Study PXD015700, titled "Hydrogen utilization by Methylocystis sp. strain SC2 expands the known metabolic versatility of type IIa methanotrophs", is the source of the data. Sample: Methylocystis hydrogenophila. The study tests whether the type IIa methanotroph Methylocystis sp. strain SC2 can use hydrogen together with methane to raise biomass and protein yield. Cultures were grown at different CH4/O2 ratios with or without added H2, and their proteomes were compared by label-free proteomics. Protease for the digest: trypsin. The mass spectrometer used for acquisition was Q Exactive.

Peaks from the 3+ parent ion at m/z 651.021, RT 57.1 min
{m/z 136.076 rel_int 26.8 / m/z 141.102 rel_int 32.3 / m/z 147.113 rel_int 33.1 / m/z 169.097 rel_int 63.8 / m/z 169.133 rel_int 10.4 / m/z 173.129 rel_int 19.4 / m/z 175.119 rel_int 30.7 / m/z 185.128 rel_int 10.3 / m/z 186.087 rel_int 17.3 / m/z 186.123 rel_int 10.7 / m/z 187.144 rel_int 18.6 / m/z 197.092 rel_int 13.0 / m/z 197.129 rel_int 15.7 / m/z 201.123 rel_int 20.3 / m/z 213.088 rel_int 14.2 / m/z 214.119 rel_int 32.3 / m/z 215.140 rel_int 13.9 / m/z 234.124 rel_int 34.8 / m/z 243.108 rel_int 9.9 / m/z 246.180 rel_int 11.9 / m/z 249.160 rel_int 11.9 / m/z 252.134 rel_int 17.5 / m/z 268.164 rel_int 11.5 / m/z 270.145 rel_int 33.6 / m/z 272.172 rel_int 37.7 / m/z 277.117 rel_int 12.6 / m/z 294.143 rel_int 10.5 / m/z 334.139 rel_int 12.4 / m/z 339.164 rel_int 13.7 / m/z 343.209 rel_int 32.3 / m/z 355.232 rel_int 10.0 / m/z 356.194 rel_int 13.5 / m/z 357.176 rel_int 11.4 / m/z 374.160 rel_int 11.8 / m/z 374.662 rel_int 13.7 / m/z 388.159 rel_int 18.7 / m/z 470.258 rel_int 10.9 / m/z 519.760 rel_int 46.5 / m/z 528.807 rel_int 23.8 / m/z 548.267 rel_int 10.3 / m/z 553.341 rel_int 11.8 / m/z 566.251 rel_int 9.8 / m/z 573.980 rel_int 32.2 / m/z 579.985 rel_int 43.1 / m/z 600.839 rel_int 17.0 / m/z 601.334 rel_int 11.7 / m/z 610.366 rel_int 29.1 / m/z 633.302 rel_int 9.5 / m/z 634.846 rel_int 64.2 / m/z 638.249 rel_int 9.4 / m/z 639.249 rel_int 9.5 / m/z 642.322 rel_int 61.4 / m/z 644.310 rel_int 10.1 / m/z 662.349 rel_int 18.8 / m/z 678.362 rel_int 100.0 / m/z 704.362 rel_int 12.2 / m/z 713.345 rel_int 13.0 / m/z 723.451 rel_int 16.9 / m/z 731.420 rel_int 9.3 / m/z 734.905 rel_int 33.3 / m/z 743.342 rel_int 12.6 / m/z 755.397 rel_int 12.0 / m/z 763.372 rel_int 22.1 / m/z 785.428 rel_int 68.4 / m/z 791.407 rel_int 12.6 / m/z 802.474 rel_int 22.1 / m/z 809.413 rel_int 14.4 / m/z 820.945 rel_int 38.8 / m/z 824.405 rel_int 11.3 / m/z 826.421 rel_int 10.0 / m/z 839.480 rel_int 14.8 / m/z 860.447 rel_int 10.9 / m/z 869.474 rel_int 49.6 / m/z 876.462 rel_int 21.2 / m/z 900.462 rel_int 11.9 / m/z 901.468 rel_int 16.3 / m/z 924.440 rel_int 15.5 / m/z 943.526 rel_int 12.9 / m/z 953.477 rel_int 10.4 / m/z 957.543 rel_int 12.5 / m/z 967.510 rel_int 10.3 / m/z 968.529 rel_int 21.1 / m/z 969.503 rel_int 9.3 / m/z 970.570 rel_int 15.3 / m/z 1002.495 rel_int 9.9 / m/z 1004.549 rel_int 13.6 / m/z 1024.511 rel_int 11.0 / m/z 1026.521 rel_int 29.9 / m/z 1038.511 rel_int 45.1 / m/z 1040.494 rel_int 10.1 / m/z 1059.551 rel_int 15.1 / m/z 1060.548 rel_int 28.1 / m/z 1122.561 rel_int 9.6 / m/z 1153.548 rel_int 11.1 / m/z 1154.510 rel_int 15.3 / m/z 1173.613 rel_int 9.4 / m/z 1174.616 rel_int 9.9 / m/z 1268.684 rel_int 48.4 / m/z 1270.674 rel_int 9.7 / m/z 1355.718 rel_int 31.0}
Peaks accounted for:
m/z 147.113: y1 +K
m/z 246.180: y2 +V
m/z 173.129: y3++ +V
m/z 943.526: y8
m/z 528.807: y9++ +I
m/z 1268.684: y11 +PD
m/z 634.846: y11++
m/z 1355.718: y12 +S
m/z 678.362: y12++
m/z 734.905: y13++ +I
m/z 785.428: y14++ +T
m/z 820.945: y15++ +A
m/z 869.474: y16++ +P
m/z 579.985: y16+++
m/z 214.119: b2 +VN
m/z 197.092: b2-NH3
m/z 294.143: b3-NH3
m/z 186.123: a2
m/z 252.134: internal PAT-H2O
m/z 270.145: internal PAT
m/z 470.258: internal PATIS
Best candidate: VNPATISPDIEERPSVVK (99%)
Modified residues: none | Formula: C85H143N23O29 | Monoisotopic mass: 1950.0422 Da | Matched intensity: 34% | Backbone bonds with an ion: 11 of 17 | Order taken from the database: V1-N2, P8-D9, E11-S15